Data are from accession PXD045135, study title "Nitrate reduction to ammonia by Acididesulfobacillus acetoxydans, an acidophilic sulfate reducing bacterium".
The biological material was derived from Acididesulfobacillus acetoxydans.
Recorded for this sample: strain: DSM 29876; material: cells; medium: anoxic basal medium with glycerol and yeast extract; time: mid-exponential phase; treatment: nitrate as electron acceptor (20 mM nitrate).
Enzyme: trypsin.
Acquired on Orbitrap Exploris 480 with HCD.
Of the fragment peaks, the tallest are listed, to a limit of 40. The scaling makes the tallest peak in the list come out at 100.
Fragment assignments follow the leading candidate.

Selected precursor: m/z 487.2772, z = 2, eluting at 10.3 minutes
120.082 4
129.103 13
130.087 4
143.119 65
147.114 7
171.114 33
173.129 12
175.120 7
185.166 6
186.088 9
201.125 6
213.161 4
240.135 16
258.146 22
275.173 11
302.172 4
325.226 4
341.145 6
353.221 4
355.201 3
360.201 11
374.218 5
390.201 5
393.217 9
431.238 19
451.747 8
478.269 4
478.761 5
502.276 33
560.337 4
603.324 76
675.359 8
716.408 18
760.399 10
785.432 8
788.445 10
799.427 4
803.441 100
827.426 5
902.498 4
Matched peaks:
175.120: y1
360.201: y3
431.238: y4
502.276: y5
603.324: y6
716.408: y7
803.441: y8
171.114: b2
258.146: b3
785.432: y8-H2O
393.217: y8-H2O^2+
240.135: b3-H2O
353.221: b4-H2O
143.119: a2
478.269: precursor-H2O^2+
478.761: precursor-NH3^2+
173.129: int(SL-CO)
186.088: int(GQ)
201.125: int(SL)
302.172: int(SLT)
Top candidate: AVSLTAAGQR
Posterior probability: 0.99
Modified residues: none
Formula: C40H72N14O14
Explained intensity: 79%
Backbone bonds with an ion: 7 of 9
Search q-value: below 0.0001
Precursor neutral mass: 972.540 Da